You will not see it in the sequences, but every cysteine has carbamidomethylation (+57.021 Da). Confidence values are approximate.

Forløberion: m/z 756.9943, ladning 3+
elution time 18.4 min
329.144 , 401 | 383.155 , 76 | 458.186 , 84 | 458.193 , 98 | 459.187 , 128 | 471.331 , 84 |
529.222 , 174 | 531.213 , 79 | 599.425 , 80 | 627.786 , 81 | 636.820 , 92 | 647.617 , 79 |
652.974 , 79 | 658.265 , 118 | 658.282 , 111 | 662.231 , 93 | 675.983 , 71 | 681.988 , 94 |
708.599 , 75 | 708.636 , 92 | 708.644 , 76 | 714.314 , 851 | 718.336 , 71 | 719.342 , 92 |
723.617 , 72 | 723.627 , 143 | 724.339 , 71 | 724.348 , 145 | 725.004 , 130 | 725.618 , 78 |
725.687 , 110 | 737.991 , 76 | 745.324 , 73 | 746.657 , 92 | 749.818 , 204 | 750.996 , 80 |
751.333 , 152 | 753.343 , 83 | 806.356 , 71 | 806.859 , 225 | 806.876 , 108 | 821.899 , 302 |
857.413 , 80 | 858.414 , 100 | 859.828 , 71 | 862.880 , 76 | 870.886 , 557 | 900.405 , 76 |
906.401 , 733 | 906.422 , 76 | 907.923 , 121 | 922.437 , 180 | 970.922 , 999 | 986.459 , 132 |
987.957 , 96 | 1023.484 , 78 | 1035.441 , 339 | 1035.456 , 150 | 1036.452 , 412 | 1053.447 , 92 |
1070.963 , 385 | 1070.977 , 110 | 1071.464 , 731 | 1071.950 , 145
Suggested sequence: GAAEEAELEDS(+79.97)DDEEKPVKQ
Conf.: 65%
Also possible: none in contention
Precursor neutral mass: 2267.961 Da
Ion assignments: 329.144 is b4, 458.186 is b5, 529.222 is b6, 627.786 is y10++, 658.265 is b7, 724.339 is precursor-H3PO4+++, 737.991 is y19+++, 749.818 is y12++, 750.996 is precursor-H2O+++, 751.333 is precursor-NH3+++, 753.343 is b8-H2O, 806.356 is y13++, 821.899 is y14-H3PO4++, 857.413 is y15-H3PO4++, 870.886 is y14++, 900.405 is b9, 906.401 is y15++, 970.922 is y16++, 986.459 is y17-H3PO4++, 1035.441 is y17++, 1053.447 is b19-NH3++, 1070.963 is y18++, 1071.464 is y18++ iso1

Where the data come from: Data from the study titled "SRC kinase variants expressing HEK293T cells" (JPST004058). This sample is of Homo sapiens origin. Conditions of this sample: strain: HEK293T; material: cell lysate; extract: TiO2 phosphopeptide enrichment. Digestion protease: trypsin.